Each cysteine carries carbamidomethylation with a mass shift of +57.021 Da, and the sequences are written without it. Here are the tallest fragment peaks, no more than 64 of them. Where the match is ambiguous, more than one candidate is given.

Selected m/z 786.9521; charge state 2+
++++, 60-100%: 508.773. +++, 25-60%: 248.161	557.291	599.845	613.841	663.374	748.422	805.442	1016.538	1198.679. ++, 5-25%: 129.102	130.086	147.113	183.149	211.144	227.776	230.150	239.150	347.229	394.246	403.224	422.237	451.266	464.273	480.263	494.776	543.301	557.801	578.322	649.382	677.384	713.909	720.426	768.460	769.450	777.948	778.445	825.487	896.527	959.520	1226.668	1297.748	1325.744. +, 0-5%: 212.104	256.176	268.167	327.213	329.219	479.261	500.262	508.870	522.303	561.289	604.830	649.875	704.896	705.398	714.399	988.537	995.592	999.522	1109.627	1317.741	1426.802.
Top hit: VRAHNVAGPGGPIVTK
Probability correct: 0.99
Formula: C69H117N23O19
Calculated mass: 1571.8896 Da
Precursor error: +0.0 ppm
Explained intensity: 83%
Observed mass: 1571.890 Da
Order not fixed by the main ion series: V1-R2, P9-G10
Fragment ions: 129.102 is y1-H2O; 130.086 is y1-NH3; 147.113 is y1; 183.149 is int PI-CO; 211.144 is int PI; 212.104 is int GPG; 230.150 is y2-H2O; 239.150 is b2-NH3; 248.161 is y2; 256.176 is b2; 268.167 is int GPI; 327.213 is b3; 329.219 is y3-H2O; 347.229 is y3; 403.224 is b8^2; 422.237 is int PGGPI; 464.273 is b4; 480.263 is b10^2; 500.262 is b11-NH3^2; 508.773 is b11^2; 557.291 is b12^2; 561.289 is b5-NH3; 578.322 is b5; 604.830 is b13-H2O^2; 613.841 is b13^2; 663.374 is b14^2; 677.384 is b6; 704.896 is b15-H2O^2; 705.398 is b15-H2O^2 iso1; 713.909 is b15^2; 720.426 is a7; 748.422 is b7; 768.460 is y8; 777.948 is p-H2O^2; 778.445 is p-NH3^2; 805.442 is b8; 825.487 is y9; 896.527 is y10; 959.520 is b10; 995.592 is y11; 999.522 is b11-NH3; 1016.538 is b11; 1109.627 is y12; 1198.679 is a13; 1226.668 is b13; 1297.748 is a14; 1317.741 is y14; 1325.744 is b14; 1426.802 is b15

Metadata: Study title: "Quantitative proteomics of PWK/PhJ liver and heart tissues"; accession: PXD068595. This sample is of Mus musculus origin. Proteins were subjected to digestion with trypsin. Recorded with HCD fragmentation (instrument: Orbitrap Exploris 480).